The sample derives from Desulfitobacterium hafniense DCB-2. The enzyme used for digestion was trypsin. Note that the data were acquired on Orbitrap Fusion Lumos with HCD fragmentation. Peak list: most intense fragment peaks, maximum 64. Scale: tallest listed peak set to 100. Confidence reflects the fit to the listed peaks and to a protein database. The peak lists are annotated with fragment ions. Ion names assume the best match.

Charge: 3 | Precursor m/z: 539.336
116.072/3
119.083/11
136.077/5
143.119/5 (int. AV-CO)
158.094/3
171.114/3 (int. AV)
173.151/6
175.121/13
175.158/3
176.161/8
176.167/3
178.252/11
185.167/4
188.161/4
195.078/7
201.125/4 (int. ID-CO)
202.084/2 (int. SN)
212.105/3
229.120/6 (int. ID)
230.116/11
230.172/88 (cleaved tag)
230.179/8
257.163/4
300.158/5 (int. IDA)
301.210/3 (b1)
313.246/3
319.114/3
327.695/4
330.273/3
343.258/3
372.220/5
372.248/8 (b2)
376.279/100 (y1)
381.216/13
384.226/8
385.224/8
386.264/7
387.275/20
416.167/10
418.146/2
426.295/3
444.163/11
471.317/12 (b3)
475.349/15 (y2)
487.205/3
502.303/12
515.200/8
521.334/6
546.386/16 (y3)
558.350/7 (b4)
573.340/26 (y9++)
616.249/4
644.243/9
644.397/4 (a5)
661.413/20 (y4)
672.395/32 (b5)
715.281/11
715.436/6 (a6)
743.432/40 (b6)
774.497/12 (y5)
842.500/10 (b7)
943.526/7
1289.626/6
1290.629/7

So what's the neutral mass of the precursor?
A neutral mass of 1614.986 Da follows from (m/z − 1.00728) × 3.

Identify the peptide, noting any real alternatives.
[+229.1629]-AAVSNAVIDAVK[+229.1629] 0.99